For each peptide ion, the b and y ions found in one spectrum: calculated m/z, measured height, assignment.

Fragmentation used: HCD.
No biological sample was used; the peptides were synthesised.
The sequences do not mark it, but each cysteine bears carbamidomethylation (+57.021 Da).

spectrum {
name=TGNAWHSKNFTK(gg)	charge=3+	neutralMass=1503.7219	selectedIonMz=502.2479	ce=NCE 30
   mass/charge          Abund     annotation
============================================
       131.081           2500           y1++
       159.076           3999             b2
       261.156           2900             y1
       273.119           1200             b3
       344.156            800             b4
       362.203           1700             y2
       488.254           1700           y7++
       498.736            500           b9++
       509.272            900             y3
       572.270            700          b10++
       581.294            700           y8++
       616.812           2800           y9++
       622.794            600          b11++
       623.315            800             y4
       667.295            600             b6
       673.834           9999          y10++
       702.344           4899          y11++
       751.410            400             y5
       838.442           1500             y6
       975.501           1000             y7
      1143.533            600            b10
}

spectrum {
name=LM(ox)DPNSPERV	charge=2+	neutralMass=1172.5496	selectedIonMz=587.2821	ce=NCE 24
   mass/charge          Abund     annotation
============================================
       261.127           4499             b2
       274.187            300             y2
       376.154           4799             b3
       399.709            500           y7++
       457.222            700           y8++
       500.283           2600             y4
       528.743           2099           b9++
       530.740           1999           y9++
       674.281           1300             b6
       701.358            400             y6
       798.410           8197             y7
       900.377            200             b8
       913.437           9999             y8
      1060.473            600             y9
}

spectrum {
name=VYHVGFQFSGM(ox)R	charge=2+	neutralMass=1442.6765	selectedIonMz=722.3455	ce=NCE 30
   mass/charge          Abund     annotation
============================================
       175.119            600             y1
       263.139            300             b2
       379.176            200             y3
       400.198           9999             b3
       466.208            400             y4
       499.266           1700             b4
       556.288            400             b5
       591.280           5400          y10++
       613.276            600             y5
       672.811           1200          y11++
       703.356            300             b6
       741.335            600             y6
       831.415            300             b7
       888.403            600             y7
       945.425           5097             y8
      1044.493           2700             y9
      1181.552            600            y10
}

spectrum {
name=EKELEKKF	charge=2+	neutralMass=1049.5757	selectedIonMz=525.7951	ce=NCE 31
   mass/charge          Abund     annotation
============================================
       166.086           4340             y1
       258.145           2829             b2
       294.181           6791             y2
       387.187           3208             b3
       422.276           5473             y3
       443.256           3962           b7++
       461.274           5283           y7++
       551.319           2641             y4
       664.403           3774             y5
       793.445           9999             y6
       885.504           3020             b7
}

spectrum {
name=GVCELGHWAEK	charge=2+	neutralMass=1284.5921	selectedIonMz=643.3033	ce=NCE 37
   mass/charge          Abund     annotation
============================================
       147.113           7997             y1
       157.097           4499             b2
       276.155           3601             y2
       317.128           6201             b3
       347.193           5000             y3
       364.180            500           y6++
       377.171            700           b7++
       420.722            500           y7++
       446.170           1400             b4
       533.272           9599             y4
       670.331           4099             y5
       727.352           9999             y6
       840.436           8197             y7
       939.414           1500             b8
       969.479           3999             y8
      1129.510           4099             y9
}

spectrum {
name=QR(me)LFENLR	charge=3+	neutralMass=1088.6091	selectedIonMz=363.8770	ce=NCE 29
   mass/charge          Abund     annotation
============================================
       150.095            300           b2++
       175.119           6801             y1
       206.637            300           b3++
       280.171            200           b4++
       288.203           5297             y2
       299.183           3300             b2
       402.246           9999             y3
       412.267           4799             b3
       481.283           1200           y7++
       531.289           6801             y4
       559.335           3300             b4
       678.357           2199             y5
       688.378            700             b5
       791.441           1300             y6
}

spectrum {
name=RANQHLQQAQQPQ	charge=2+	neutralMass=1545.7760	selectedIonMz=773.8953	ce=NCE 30
   mass/charge          Abund     annotation
============================================
       147.076           1300             y1
       228.146            200             b2
       244.129           9999             y2
       342.188            200             b3
       360.699            200           b6++
       372.188            800             y3
       424.728            700           b7++
       470.247            700             b4
       488.757           2199           b8++
       500.246            200             y4
       524.276           3300           b9++
       588.305           5497          b10++
       607.306           1500             b5
       652.334           8700          b11++
       699.342            200             y6
       720.390           2400             b6
       848.449           2099             b7
       976.507           1400             b8
      1047.544           1700             b9
      1175.603           2900            b10
      1303.661           5297            b11
}

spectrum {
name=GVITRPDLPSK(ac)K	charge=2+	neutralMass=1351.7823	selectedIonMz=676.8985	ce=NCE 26
   mass/charge          Abund     annotation
============================================
       147.113           3798             y1
       157.097            400             b2
       317.218           1700             y2
       371.229           1100             b4
       404.250            600             y3
       501.303           4399             y4
       527.330           1800             b5
       598.854           1500          y10++
       603.846            600          b11++
       614.387           5898             y5
       739.410           9999             b7
       826.467           1300             y7
       852.494           5297             b8
       949.547            400             b9
       982.568            400             y8
      1036.579           1800            b10
      1083.616            600             y9
      1196.700           1100            y10
      1206.684           3601            b11
}

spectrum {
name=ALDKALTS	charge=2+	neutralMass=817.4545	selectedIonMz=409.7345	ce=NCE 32
   mass/charge          Abund     annotation
============================================
       106.050           9599             y1
       185.128           7201             b2
       207.098           6601             y2
       300.155           1800             b3
       357.213           1700           b7++
       428.250           9999             b4
       499.287           6498             b5
       612.372           4399             b6
       634.341           9398             y6
       747.425           1100             y7
}